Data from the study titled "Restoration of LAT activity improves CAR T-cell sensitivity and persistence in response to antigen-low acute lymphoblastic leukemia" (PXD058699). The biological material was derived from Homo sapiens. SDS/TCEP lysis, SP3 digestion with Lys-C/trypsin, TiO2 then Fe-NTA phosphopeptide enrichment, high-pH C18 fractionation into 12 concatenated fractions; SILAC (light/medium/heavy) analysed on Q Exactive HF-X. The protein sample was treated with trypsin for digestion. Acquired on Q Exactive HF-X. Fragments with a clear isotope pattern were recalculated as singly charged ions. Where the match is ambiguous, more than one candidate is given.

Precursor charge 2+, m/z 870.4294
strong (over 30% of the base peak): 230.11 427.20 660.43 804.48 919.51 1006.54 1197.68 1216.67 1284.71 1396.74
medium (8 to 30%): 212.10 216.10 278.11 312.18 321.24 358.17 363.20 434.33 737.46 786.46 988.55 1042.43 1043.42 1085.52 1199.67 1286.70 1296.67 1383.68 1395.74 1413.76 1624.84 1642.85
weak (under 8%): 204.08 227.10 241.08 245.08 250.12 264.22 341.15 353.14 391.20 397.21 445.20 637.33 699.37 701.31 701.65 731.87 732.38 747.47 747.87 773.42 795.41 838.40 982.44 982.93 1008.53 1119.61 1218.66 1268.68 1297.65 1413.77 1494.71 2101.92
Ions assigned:
b2-H2O+ 212.10
b2+ 230.11
y2+ 264.22
y3+ 321.24
b3-NH3+ 341.15
b3+ 358.17
internal PELG 397.21
b4-H2O+ 427.20
y4+ 434.33
b4+ 445.20
b6-H2O+ 637.33
y6+ 660.43
y7+ 747.47
y8+ 804.48
b8-H3PO4+ 838.40
y10+ 1085.52
y12-H3PO4+ 1197.68
y13-H3PO4+ 1284.71
Best match: TQQSPIS[+79.9663]NGSPELGIK[+4.0251] (confident)
Modifications: phosphorylation on S7 and a SILAC label on K16; Elemental formula: C70H115[2H]4N20O29P; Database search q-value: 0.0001; Measured neutral mass: 1738.844 Da; Residues the ladder does not order: T1-Q2, P5-I6, S7-N8, P11-E12, I15-K16